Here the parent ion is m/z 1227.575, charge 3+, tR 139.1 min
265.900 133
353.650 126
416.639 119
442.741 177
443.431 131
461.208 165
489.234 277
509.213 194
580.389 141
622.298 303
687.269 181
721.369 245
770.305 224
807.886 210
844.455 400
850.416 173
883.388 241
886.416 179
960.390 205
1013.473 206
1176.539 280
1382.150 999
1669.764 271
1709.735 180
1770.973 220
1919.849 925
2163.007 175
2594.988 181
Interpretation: TMIDNETLPVEYLGGKPLC[+57.0215]MNQYYEVLSSC[+57.0215]R
Match probability: 90%
Explained intensity: 54% | Bond coverage: 9 of 30 | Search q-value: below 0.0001 | Neutral mass: 3679.703 Da | Order taken from the database: T1-D4, N5-L8, P9-K16, P17-Q22, S28-R31
Peak annotations:
1382.150: y23^2
1919.849: y15
622.298: y5
1176.539: y9
489.234: int. PVEY
721.369: y6
1013.473: y8
509.213: y4
687.269: b6-17
850.416: y7
461.208: b4

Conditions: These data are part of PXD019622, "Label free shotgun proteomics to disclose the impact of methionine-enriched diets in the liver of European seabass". The biological source of the sample is Dicentrarchus labrax. Recorded for this sample: material: liver; time: 85 days of feeding. Proteins were cut into peptides with trypsin. These spectra were measured on Q Exactive.